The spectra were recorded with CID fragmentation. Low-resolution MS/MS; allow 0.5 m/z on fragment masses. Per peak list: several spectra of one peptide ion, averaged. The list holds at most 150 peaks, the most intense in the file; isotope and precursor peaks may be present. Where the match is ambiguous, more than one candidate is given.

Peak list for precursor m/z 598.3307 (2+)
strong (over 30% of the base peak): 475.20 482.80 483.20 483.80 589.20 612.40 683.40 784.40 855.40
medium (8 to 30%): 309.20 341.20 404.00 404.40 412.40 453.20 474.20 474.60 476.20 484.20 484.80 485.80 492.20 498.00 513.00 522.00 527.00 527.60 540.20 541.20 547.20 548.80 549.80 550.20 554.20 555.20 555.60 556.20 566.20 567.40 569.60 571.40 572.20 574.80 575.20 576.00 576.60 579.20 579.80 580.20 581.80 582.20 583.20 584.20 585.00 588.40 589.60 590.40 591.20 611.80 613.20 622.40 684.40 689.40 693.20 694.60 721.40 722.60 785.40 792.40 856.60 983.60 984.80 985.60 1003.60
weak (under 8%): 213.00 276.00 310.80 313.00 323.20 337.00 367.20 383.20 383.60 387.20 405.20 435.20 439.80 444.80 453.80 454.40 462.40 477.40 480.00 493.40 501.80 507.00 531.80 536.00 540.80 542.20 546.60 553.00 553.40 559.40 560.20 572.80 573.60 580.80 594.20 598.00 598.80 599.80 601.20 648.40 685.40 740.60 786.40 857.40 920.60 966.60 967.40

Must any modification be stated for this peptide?
None.

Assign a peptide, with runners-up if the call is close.
* VLQATAHAQTR (prob. 99%)

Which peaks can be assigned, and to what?
* 475.20 = y(4)
* 683.40 = y(6)
* 612.40 = y(5)
* 784.40 = y(7)
* 855.40 = y(8)
* 589.20 = p-H2O++
* 684.40 = y(6) iso1
* 721.40 = b(7)
* 548.80 = y(10)++
* 856.60 = y(8) iso1
* 983.60 = y(9)
* 476.20 = y(4) iso1
* 785.40 = y(7) iso1
* 341.20 = b(3)
* 792.40 = b(8)
* 412.40 = b(4)
* 387.20 = y(3)-NH3
* 920.60 = b(9)
* 323.20 = b(3)-H2O